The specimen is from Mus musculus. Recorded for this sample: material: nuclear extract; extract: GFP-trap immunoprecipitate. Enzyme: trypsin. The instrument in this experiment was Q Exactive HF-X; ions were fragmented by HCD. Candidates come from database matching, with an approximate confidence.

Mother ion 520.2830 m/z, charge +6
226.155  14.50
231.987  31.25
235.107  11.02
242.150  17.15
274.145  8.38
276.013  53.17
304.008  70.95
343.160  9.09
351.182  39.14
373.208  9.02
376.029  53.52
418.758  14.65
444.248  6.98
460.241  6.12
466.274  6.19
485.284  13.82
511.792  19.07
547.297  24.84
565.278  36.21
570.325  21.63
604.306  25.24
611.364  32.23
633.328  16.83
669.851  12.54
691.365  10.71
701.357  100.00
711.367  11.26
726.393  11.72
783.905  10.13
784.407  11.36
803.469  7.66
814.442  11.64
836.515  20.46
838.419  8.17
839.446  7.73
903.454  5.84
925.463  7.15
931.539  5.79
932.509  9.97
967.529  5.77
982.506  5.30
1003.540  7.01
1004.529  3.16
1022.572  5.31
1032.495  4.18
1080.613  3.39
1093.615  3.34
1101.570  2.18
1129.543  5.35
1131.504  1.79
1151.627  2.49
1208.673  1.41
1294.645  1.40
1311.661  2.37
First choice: AAVLGENGRVLAGQTLDINMAGEPKPNRPK
Estimated confidence: good, 90%
PTMs: none | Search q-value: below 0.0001 | Species: Mus musculus | Measured neutral mass: 3115.654 Da
Fragment ions: y5 = 611.364 | y7 = 836.515 | y7 2+ = 418.758 | y9 = 1022.572 | y9 2+ = 511.792 | y10 = 1093.615 | y12 2+ = 669.851 | y13 2+ = 726.393 | y14 2+ = 783.905 | b3 = 242.150 | b10 = 967.529 | b11 = 1080.613 | b13 = 1208.673 | y2-H2O = 226.155 | b20-H2O 2+ = 1003.540 | DIN internal = 343.160 | y14 2+ isotope = 784.407
Likely co-fragmented peptide: SSSVVSTVLPGPSSTR, charge 3, m/z 520.95; its peaks: b5 = 460.241 | y6 = 604.306 | y7 = 701.357 | y8 = 814.442